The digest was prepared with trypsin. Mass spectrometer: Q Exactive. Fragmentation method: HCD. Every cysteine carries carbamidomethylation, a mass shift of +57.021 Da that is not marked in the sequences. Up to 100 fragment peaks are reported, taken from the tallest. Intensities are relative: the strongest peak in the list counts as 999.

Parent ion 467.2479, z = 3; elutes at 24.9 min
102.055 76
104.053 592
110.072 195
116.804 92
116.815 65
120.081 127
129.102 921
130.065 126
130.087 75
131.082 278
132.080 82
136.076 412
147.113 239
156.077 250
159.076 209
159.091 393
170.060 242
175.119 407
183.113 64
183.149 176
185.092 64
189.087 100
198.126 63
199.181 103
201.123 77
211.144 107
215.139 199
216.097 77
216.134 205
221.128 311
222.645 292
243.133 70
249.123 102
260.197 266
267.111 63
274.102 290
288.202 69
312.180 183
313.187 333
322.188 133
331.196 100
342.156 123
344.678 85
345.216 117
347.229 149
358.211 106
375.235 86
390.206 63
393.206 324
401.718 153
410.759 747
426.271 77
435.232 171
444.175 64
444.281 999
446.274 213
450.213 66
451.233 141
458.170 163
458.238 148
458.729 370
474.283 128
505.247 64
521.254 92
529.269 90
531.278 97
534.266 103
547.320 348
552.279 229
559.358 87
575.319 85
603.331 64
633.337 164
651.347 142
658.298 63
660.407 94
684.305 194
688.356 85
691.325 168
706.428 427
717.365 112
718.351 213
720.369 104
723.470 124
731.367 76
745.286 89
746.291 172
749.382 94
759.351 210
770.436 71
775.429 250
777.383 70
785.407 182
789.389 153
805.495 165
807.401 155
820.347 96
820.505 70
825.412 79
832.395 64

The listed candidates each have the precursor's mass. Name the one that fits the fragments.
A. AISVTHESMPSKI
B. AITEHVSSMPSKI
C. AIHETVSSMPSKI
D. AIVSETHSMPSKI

Selected: C, AIHETVSSMPSKI. Totals of matched b and y ions: 6 for A, 9 for B, 11 for C and 6 for D.

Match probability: 99%
Annotation:
Imm-E	102.055
Imm-M	104.053
Imm-H	110.072
y4++	222.645
y2	260.197
int. PSK	313.187
b3	322.188
y3	347.229
y4-H2O	426.271
y4	444.281
b4	451.233
b5-H2O	534.266
b5	552.279
y5	575.319
b6-H2O	633.337
b6	651.347
b7-H2O	720.369
y7	749.382
b8-H2O	807.401
b8	825.412